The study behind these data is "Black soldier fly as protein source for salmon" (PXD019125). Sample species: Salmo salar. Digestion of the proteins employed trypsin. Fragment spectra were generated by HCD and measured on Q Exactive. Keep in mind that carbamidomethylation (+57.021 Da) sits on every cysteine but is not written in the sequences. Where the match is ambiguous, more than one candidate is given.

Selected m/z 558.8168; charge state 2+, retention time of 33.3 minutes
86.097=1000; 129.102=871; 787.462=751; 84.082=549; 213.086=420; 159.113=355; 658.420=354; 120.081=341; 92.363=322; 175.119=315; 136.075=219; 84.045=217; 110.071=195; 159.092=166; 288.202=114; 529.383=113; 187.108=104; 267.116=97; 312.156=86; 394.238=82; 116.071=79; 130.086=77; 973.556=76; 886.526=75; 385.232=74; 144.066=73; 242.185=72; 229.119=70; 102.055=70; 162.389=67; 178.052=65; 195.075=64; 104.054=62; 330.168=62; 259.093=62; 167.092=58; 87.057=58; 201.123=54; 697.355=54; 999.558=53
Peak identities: 175.119 = y1 +R | 288.202 = y2 +L | 529.383 = y4 +LK | 658.420 = y5 +E | 787.462 = y6 +E | 394.238 = y6^2 | 886.526 = y7 +V | 973.556 = y8 +S | 144.066 = b1 +[Acetyl]-T | 330.168 = b3 +SV | 385.232 = y6-H2O^2 | 213.086 = b2-H2O | 312.156 = b3-H2O | 116.071 = a1 | 159.113 = internal SV-CO | 187.108 = internal SV | 201.123 = internal VE-CO | 229.119 = internal VE | 242.185 = internal LK | 259.093 = internal EE | 84.045 = immonium E-H2O | 84.082 = immonium K-NH3 | 86.097 = immonium L/I | 102.055 = immonium E
Best match: [Acetyl]-TSVEELKLR (0.98)
Mods: acetylation on the N-terminus; Calculated mass: 1115.6186 Da; Precursor error: +0.4 ppm; Explained intensity: 65%; Backbone bonds with an ion: 7 of 8; Precursor neutral mass: 1115.619 Da